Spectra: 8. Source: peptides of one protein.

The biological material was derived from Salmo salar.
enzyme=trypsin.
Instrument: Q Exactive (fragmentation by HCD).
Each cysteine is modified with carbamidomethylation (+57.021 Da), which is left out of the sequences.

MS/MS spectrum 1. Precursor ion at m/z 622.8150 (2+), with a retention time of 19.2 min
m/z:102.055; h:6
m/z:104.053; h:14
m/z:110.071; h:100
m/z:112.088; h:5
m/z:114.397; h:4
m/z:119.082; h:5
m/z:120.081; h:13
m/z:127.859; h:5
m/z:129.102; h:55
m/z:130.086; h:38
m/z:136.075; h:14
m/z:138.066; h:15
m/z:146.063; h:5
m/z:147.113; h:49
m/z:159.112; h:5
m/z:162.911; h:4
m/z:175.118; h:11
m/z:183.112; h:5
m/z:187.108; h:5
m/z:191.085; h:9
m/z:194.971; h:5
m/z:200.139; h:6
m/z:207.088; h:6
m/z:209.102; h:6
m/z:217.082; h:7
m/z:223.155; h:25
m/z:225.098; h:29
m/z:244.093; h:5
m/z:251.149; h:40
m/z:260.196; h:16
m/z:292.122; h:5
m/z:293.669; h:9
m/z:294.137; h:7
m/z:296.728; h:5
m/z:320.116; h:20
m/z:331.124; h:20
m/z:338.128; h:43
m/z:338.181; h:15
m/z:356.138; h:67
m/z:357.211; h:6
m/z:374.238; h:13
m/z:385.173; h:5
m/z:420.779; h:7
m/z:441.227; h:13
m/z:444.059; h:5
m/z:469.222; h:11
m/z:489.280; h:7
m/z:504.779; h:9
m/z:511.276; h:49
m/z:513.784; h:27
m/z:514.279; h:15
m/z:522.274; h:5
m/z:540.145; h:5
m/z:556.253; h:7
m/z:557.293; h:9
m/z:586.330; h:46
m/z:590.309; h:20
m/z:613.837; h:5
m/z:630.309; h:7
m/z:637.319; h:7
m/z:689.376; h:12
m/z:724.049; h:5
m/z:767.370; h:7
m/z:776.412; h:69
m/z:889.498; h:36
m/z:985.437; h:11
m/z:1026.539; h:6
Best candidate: MSHLSVSENIK 0.90
Assignments:
* 110.071 = imm H
* 776.412 = y7
* 356.138 = b3
* 129.102 = y1-H2O
* 147.113 = y1
* 338.128 = b3-H2O
* 251.149 = internal HL
* 130.086 = y1-NH3
* 889.498 = y8
* 225.098 = internal SH
* 513.784 = y9++
* 223.155 = internal HL-CO
* 590.309 = y5
* 331.124 = internal SEN
* 260.196 = y2
* 338.181 = internal SHL
* 104.053 = imm M
* 374.238 = y3
* 441.227 = a4
* 689.376 = y6
* 985.437 = b9
* 469.222 = b4
* 557.293 = y10++
* 504.779 = y9-H2O++
* 191.085 = a2
* 217.082 = internal SE
* 556.253 = b5
* 637.319 = b6-H2O
* 207.088 = internal SH-H2O
* 357.211 = y3-NH3
* 102.055 = imm E
* 244.093 = internal EN
* 159.112 = internal SV-CO
* 187.108 = internal SV

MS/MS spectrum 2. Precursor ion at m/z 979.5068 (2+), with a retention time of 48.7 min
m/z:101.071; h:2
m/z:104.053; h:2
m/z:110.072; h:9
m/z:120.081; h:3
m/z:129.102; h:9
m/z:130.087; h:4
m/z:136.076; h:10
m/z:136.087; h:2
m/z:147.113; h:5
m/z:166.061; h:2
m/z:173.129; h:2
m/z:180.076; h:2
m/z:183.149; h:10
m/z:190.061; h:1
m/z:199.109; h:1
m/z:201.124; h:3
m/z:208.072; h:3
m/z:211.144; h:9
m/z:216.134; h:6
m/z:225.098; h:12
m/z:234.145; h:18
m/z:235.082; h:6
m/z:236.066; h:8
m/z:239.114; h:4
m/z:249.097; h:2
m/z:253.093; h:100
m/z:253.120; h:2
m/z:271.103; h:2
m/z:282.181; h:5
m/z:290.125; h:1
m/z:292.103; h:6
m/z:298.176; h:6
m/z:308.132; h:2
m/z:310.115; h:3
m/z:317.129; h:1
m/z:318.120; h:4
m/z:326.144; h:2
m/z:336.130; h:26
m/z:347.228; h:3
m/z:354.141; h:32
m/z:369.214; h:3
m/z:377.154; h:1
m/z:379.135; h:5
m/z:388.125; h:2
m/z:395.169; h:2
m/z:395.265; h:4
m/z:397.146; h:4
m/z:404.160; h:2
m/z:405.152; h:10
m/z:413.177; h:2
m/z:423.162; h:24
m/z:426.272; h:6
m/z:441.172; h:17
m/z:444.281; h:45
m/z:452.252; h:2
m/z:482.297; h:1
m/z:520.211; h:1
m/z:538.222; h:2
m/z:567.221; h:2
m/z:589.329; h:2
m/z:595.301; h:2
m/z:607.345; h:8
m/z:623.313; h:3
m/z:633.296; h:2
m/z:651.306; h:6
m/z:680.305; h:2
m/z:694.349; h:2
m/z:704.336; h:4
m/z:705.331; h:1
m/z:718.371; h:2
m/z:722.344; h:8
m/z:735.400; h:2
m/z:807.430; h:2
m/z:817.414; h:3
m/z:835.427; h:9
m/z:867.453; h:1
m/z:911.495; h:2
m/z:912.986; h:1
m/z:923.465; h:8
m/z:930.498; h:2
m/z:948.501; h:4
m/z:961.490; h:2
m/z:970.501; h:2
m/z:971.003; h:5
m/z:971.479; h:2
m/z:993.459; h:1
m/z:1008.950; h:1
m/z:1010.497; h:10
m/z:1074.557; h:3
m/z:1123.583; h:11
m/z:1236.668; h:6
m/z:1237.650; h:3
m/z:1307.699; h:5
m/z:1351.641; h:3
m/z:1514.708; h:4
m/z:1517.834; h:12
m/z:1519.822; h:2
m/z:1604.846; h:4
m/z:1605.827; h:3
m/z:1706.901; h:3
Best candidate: DHTSPLAIISGMQYPLSK 0.99
Assignments:
* 253.093 = b2
* 444.281 = y4
* 354.141 = b3
* 336.130 = b3-H2O
* 423.162 = b4-H2O
* 234.145 = y2
* 441.172 = b4
* 225.098 = a2
* 1517.834 = y14
* 1123.583 = y10
* 183.149 = internal PL-CO
* 1010.497 = y9
* 136.076 = imm Y
* 110.072 = imm H
* 211.144 = internal PL
* 129.102 = y1-H2O
* 835.427 = b8
* 722.344 = b7
* 607.345 = y5
* 923.465 = y8
* 1236.668 = y11
* 298.176 = internal SPL
* 651.306 = b6
* 235.082 = b2-H2O
* 426.272 = y4-H2O
* 216.134 = y2-H2O
* 282.181 = internal PLA
* 147.113 = y1
* 971.003 = prec-NH3++
* 1307.699 = y12
* 395.265 = internal PLAI
* 239.114 = internal HT
* 948.501 = b9
* 1514.708 = b14
* 130.087 = y1-NH3
* 704.336 = b7-H2O
* 369.214 = internal SPLA
* 347.228 = y3
* 1074.557 = b11-H2O
* 201.124 = internal IS
* 817.414 = b8-H2O
* 623.313 = a6
* 413.177 = a4
* 589.329 = y5-H2O
* 633.296 = b6-H2O
* 735.400 = y6
* 101.071 = imm Q
* 404.160 = internal SGMQ
* 104.053 = imm M
* 930.498 = b9-H2O
* 538.222 = b5
* 970.501 = prec-H2O++
* 807.430 = a8
* 173.129 = internal IS-CO
* 718.371 = y6-NH3
* 694.349 = a7
* 326.144 = a3
* 317.129 = internal GMQ
* 912.986 = y17-H2O++
* 520.211 = b5-H2O
* 993.459 = y9-NH3

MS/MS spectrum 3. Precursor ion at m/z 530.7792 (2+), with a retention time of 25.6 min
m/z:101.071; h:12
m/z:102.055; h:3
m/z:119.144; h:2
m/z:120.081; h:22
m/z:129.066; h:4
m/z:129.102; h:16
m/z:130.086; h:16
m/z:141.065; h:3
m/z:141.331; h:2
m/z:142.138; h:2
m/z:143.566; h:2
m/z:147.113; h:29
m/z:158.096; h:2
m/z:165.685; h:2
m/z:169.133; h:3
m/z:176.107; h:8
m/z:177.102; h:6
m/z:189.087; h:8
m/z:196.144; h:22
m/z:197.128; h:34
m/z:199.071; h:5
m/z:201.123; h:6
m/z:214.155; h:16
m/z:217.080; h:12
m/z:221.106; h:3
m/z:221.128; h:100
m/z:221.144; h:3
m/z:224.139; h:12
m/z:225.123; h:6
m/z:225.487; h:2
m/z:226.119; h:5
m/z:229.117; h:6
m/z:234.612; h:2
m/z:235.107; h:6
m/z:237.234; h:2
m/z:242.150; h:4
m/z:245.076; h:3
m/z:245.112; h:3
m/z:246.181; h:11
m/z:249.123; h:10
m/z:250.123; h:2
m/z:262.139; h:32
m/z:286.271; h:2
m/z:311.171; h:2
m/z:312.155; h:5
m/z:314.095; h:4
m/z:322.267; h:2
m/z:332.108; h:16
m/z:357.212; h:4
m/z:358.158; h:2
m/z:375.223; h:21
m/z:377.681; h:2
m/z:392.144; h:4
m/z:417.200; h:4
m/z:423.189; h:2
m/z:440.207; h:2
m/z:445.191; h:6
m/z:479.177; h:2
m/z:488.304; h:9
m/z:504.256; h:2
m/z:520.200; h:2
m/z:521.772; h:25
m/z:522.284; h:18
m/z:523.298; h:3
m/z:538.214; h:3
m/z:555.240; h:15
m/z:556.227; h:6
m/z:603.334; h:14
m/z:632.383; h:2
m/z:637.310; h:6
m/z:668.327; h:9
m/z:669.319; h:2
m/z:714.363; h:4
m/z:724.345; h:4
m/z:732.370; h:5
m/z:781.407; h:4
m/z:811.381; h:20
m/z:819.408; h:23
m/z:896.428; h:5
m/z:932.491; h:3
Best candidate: QLSEDILDK 0.99
Assignments:
* 262.139 = y2
* 147.113 = y1
* 521.772 = prec-H2O++
* 819.408 = y7
* 375.223 = y3
* 214.155 = a2
* 332.108 = internal SED
* 129.102 = y1-H2O
* 130.086 = y1-NH3
* 555.240 = b5-H2O
* 603.334 = y5
* 101.071 = a1
* 224.139 = b2-H2O
* 217.080 = internal SE
* 668.327 = b6-H2O
* 488.304 = y4
* 189.087 = internal SE-CO
* 225.123 = b2-NH3
* 556.227 = b5-NH3
* 229.117 = internal DI
* 445.191 = internal LSED
* 201.123 = internal LS
* 199.071 = internal SE-H2O
* 896.428 = b8-H2O
* 732.370 = y6
* 312.155 = b3-NH3
* 357.212 = y3-H2O
* 242.150 = b2
* 314.095 = internal SED-H2O
* 781.407 = b7-H2O
* 714.363 = y6-H2O
* 102.055 = imm E
* 245.076 = internal ED
* 245.112 = y2-NH3
* 932.491 = y8
* 358.158 = internal EDI
* 311.171 = b3-H2O

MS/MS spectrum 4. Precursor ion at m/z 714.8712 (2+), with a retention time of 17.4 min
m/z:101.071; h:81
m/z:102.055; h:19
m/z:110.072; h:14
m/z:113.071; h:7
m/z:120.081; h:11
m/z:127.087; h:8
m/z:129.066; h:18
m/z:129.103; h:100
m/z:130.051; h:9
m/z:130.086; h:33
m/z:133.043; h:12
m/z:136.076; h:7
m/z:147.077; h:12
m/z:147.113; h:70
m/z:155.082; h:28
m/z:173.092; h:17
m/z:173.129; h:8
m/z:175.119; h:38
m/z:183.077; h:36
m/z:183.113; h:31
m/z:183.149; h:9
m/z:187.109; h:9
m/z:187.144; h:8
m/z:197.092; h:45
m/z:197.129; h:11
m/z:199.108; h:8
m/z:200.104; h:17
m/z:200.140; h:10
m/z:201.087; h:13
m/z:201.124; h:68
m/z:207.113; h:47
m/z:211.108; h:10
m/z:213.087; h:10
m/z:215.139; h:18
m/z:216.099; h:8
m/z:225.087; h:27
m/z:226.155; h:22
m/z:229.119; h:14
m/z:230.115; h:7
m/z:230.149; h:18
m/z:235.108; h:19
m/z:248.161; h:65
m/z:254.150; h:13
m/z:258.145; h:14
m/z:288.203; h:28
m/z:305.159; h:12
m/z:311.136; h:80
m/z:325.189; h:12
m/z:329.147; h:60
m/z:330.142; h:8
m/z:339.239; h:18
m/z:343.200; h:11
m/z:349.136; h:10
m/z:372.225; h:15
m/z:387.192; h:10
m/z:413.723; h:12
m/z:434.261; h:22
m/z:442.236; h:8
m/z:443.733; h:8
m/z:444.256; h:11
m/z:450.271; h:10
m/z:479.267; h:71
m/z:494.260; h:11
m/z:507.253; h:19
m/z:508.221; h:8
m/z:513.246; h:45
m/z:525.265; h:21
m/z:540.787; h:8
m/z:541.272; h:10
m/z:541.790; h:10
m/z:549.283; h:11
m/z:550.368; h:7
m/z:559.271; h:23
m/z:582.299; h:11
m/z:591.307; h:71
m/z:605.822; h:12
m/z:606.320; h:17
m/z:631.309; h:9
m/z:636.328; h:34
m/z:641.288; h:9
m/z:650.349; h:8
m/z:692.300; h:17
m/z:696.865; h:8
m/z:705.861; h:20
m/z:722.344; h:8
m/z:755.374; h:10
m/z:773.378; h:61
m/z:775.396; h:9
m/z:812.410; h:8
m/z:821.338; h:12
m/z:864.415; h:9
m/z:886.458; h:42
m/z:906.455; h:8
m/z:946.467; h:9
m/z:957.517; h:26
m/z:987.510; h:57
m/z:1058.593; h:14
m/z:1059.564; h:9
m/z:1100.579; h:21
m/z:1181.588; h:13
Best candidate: EAQLTIHSDSVTK 0.99
Assignments:
* 129.103 = y1-H2O
* 101.071 = imm Q
* 311.136 = b3-H2O
* 147.113 = y1
* 248.161 = y2
* 773.378 = y7
* 329.147 = b3
* 987.510 = y9
* 886.458 = y8
* 183.077 = b2-H2O
* 636.328 = y6
* 130.086 = y1-NH3
* 434.261 = y4
* 525.265 = b5-H2O
* 1100.579 = y10
* 705.861 = prec-H2O++
* 102.055 = a1
* 230.149 = y2-H2O
* 173.092 = a2
* 606.320 = y11-NH3++
* 110.072 = imm H
* 1181.588 = b11
* 201.087 = b2
* 605.822 = y11-H2O++
* 325.189 = internal QLT-H2O
* 494.260 = y9++
* 582.299 = b11-H2O++
* 343.200 = internal QLT
* 549.283 = y5
* 541.790 = y10-H2O++
* 755.374 = y7-H2O
* 387.192 = y7++
* 775.396 = b7-H2O
* 650.349 = y12++
* 443.733 = y8++
* 442.236 = b4

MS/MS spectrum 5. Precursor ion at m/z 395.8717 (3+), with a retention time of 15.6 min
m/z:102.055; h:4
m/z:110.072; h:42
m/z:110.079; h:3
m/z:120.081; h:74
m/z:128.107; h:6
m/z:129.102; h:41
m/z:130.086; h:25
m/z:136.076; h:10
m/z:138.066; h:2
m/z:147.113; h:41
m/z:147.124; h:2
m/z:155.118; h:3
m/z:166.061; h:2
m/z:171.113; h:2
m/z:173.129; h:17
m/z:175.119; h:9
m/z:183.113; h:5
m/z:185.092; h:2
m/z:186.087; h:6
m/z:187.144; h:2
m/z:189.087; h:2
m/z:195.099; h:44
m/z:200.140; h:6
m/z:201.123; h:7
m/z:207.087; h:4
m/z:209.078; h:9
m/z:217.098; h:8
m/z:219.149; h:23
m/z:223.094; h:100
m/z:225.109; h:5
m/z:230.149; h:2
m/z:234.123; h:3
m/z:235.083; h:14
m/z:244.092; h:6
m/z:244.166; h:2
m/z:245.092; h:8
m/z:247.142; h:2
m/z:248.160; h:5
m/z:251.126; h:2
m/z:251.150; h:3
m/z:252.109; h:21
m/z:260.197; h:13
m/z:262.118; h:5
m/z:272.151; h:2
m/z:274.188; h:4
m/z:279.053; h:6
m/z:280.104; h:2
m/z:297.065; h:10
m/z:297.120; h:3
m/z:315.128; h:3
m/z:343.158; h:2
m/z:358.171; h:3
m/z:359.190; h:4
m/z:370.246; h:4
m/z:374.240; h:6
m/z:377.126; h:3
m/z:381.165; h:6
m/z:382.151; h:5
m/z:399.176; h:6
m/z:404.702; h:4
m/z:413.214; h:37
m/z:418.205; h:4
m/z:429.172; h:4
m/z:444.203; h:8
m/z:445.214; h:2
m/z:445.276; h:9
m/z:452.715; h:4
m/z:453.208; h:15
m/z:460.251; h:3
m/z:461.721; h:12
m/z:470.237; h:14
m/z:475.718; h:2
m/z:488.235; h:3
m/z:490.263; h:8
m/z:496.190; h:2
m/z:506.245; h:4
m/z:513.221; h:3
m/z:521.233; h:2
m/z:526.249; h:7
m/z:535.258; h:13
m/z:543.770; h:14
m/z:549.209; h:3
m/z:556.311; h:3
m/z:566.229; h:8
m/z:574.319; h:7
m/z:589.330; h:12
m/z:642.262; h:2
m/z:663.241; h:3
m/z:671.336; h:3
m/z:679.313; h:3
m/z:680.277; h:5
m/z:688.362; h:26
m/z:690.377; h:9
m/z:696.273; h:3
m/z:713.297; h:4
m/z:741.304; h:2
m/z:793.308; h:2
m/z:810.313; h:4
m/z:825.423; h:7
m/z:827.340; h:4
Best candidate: VFNHNEANLK 0.99
Assignments:
* 120.081 = imm F
* 110.072 = imm H
* 129.102 = y1-H2O
* 147.113 = y1
* 413.214 = y7++
* 688.362 = y6
* 130.086 = y1-NH3
* 219.149 = a2
* 543.770 = y9++
* 470.237 = y8++
* 535.258 = y9-NH3++
* 260.197 = y2
* 461.721 = y8-NH3++
* 445.276 = y4
* 574.319 = y5
* 825.423 = y7
* 374.240 = y3
* 399.176 = internal FNH
* 404.702 = y7-NH3++
* 429.172 = internal NEAN
* 102.055 = imm E
* 315.128 = internal NEA
* 671.336 = y6-NH3
* 513.221 = internal FNHN
* 556.311 = y5-H2O
* 297.120 = internal NEA-H2O
* 247.142 = b2

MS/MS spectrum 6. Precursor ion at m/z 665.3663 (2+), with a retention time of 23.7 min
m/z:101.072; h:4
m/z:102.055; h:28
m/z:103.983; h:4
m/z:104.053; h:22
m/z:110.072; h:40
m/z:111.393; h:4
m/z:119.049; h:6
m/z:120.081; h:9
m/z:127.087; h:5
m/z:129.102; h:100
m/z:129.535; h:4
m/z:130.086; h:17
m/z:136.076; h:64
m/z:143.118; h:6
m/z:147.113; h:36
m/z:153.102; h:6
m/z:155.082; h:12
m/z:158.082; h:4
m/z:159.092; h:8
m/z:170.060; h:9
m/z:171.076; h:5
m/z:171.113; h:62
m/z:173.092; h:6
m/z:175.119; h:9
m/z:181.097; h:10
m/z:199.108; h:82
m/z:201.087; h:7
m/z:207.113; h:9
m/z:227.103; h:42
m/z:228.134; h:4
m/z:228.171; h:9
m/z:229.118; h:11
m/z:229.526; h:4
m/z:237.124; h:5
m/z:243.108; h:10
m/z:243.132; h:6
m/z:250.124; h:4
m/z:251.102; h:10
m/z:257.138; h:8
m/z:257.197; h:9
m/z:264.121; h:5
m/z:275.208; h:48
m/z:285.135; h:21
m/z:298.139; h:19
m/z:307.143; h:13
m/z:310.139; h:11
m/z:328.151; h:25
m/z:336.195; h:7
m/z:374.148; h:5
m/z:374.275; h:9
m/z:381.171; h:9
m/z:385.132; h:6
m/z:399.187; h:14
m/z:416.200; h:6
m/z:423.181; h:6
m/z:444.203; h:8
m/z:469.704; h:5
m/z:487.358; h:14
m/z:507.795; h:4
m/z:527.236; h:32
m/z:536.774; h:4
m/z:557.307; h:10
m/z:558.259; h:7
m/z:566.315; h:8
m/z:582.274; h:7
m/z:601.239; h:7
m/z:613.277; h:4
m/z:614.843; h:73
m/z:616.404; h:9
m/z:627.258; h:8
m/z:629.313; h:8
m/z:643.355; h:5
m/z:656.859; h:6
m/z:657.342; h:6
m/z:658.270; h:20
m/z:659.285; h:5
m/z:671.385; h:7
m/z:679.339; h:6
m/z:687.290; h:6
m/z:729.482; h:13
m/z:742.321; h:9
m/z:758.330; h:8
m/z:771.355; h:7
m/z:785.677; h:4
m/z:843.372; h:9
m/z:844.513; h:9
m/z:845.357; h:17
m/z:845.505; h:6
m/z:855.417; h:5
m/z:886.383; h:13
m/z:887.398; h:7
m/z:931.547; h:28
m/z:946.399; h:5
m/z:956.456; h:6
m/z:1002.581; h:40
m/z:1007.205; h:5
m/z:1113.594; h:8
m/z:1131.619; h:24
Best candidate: TPEASDLELVKK 0.99
Assignments:
* 129.102 = y1-H2O
* 199.108 = b2
* 614.843 = y11++
* 171.113 = a2
* 275.208 = y2
* 227.103 = internal PE
* 1002.581 = y9
* 147.113 = y1
* 931.547 = y8
* 102.055 = imm E
* 328.151 = b3
* 1131.619 = y10
* 298.139 = internal PEA
* 130.086 = y1-NH3
* 399.187 = b4
* 487.358 = y4
* 729.482 = y6
* 310.139 = b3-H2O
* 229.118 = internal DL
* 557.307 = y10-H2O++
* 181.097 = b2-H2O
* 374.275 = y3
* 228.171 = internal VK
* 844.513 = y7
* 381.171 = b4-H2O
* 616.404 = y5
* 843.372 = b8
* 257.197 = y2-H2O
* 566.315 = y10++
* 601.239 = b6
* 201.087 = internal EA
* 173.092 = internal EA-CO
* 956.456 = b9
* 656.859 = prec-NH3++
* 243.132 = internal LE
Probably co-isolated: HFNQMLDYTSAENHCK, 3+, precursor 665.62. Ions: b2 285.135, y2 307.143, y3 444.203, b4 527.236, y5 687.290, b6 771.355, y7 845.357, b7 886.383, y8 946.399

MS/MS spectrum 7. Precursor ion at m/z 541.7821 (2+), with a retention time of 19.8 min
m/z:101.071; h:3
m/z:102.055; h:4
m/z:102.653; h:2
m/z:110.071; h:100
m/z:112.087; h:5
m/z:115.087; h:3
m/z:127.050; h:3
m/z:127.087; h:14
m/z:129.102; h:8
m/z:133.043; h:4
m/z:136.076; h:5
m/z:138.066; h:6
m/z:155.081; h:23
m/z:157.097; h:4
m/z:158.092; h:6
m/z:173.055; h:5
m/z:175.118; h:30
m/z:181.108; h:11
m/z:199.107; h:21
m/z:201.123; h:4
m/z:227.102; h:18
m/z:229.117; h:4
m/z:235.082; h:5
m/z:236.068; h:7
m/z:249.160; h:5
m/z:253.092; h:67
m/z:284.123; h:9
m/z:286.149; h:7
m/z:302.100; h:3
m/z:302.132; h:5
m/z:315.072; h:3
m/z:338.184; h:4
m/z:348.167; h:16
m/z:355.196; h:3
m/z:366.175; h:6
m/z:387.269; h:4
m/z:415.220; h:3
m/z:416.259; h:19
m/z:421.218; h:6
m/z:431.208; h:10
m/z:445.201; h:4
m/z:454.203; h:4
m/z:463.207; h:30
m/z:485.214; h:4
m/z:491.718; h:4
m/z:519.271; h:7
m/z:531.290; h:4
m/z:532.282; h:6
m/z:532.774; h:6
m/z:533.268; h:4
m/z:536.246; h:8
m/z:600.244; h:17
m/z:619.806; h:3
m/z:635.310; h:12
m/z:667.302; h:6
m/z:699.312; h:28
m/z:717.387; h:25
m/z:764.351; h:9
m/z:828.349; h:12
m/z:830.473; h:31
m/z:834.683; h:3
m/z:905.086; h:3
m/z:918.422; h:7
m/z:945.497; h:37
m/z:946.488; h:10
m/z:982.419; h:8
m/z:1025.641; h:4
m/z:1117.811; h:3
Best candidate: HDISVDIQR 0.99
Assignments:
* 110.071 = imm H
* 253.092 = b2
* 945.497 = y8
* 830.473 = y7
* 175.118 = y1
* 717.387 = y6
* 416.259 = y3
* 348.167 = b3-H2O
* 284.123 = internal SVD-H2O
* 286.149 = y2-NH3
* 532.774 = prec-H2O++
* 667.302 = b6
* 366.175 = b3
* 158.092 = y1-NH3
* 235.082 = b2-H2O
* 302.132 = internal SVD
* 112.087 = imm R-NH3
* 229.117 = internal DI
* 531.290 = y4
* 338.184 = a3
* 201.123 = internal IS
* 533.268 = prec-NH3++
* 101.071 = imm Q
* 415.220 = internal DISV
Probably co-isolated: VGPEVDM[Oxidation]YR, 2+, precursor 541.25. Ions: b2 157.097, y3 485.214, y4 600.244, y5 699.312, y6 828.349, y8 982.419

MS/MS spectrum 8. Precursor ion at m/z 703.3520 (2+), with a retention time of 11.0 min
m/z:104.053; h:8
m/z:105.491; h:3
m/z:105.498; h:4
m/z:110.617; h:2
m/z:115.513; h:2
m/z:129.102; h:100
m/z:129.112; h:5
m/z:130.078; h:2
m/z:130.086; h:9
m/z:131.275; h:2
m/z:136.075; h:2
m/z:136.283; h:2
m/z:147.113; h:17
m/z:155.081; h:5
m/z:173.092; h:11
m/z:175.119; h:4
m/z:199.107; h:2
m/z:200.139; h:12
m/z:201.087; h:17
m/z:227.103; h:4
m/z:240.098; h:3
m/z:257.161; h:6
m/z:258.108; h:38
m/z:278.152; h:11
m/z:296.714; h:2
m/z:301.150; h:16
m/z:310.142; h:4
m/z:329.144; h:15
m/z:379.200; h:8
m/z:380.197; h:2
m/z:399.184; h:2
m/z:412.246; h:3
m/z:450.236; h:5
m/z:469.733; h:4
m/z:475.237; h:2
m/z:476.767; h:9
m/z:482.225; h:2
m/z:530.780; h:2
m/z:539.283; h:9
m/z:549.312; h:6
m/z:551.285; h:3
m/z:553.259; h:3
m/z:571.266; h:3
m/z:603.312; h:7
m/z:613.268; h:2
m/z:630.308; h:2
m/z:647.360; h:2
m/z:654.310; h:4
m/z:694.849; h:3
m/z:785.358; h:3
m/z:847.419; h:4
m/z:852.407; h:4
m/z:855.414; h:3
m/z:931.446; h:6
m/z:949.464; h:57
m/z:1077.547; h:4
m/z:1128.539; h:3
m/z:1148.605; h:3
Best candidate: AEGAKPTEATATMK 0.99
Assignments:
* 129.102 = y1-H2O
* 949.464 = y9
* 258.108 = b3
* 201.087 = b2
* 147.113 = y1
* 301.150 = a4
* 329.144 = b4
* 200.139 = internal AK
* 278.152 = y2
* 173.092 = a2
* 539.283 = y10++
* 130.086 = y1-NH3
* 104.053 = imm M
* 379.200 = y3
* 603.312 = y12++
* 257.161 = internal GAK
* 931.446 = y9-H2O
* 450.236 = y4
* 1077.547 = y10
* 469.733 = b10-H2O++
* 852.407 = y8
* 1128.539 = b12
* 1148.605 = y11
* 240.098 = b3-H2O
* 855.414 = b9
* 551.285 = y5
* 694.849 = prec-NH3++
* 199.107 = internal PT
* 630.308 = b13++
* 475.237 = y9++
* 399.184 = internal PTEA

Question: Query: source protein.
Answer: Apolipoprotein B-100 (LOC106571178, A0A1S3M854).